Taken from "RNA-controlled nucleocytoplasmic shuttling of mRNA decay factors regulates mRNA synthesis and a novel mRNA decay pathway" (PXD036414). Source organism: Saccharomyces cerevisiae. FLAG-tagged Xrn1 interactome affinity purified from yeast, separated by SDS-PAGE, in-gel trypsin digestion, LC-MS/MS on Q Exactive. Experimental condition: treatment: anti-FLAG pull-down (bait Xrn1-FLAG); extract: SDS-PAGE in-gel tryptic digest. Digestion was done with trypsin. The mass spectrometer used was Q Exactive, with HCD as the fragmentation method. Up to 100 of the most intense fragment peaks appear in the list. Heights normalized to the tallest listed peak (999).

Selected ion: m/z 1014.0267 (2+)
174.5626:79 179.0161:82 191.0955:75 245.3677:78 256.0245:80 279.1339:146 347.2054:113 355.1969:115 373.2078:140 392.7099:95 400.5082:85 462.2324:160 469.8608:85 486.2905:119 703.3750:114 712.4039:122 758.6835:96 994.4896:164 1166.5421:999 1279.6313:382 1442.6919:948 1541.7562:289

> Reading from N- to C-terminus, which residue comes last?
Arginine (R).

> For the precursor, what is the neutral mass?
From (m/z − 1.00728) × 2 we get 2026.039 Da.

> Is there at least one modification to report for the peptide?
No, none to report.

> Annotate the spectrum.
* 347.2054 = y(3)
* 462.2324 = y(4)
* 703.3750 = y(7)
* 994.4896 = y(9)
* 1166.5421 = y(11)
* 1279.6313 = y(12)
* 1442.6919 = y(13)
* 1541.7562 = y(14)
* 373.2078 = b(4)
* 486.2905 = b(5)
* 355.1969 = b(4)-18

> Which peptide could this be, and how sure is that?
LASTLVYLGDYQAAVDTAR, secure, 99%

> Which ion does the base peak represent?
m/z: 1166.5421 | Ion: y(11) | Description: the last 11 residues (GDYQAAVDTAR), charge 1+

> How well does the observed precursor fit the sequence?
The theoretical m/z is 1014.0258, which gives an error of +0.9 ppm.